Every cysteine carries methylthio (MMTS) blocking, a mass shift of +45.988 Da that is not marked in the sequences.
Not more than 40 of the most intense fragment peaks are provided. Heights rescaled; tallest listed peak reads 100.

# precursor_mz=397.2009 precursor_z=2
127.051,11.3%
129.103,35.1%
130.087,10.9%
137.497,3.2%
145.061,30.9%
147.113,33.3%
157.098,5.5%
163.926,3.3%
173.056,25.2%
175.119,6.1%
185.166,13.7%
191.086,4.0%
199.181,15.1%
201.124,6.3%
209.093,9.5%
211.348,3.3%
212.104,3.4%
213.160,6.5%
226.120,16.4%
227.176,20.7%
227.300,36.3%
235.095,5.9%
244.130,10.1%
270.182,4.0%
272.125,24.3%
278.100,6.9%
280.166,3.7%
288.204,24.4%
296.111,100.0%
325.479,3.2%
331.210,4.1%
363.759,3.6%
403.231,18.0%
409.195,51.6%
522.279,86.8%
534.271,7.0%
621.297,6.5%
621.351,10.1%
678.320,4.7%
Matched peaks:
ion	m/z
y1-H2O	129.103
y1-NH3	130.087
a2	145.061
y1	147.113
int GV	157.098
b2	173.056
int VL-CO	185.166
int LL-CO	199.181
int VL	213.160
int LL	227.176
a3	244.130
int GVL	270.182
b3	272.125
y2-H2O	278.100
y2	296.111
y3	409.195
y4	522.279
y5	621.351
First choice: DGVLLCK, 99%
Monoisotopic mass: 792.3874 Da
Error: -0.2 ppm
Intensity explained: 73%
Cleavages seen: 5 of 6
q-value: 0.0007

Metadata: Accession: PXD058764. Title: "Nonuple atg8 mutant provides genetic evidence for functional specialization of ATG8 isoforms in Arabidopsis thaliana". The sample analysed here came from Arabidopsis thaliana. Sample details: strain: Col-0; material: seedlings, 7-day-old; extract: streptavidin pull-down of biotinylated proteins, on-bead trypsin digest. Proteins were digested with trypsin. Mass spectrometer: Orbitrap Exploris 480. Fragmentation method: HCD.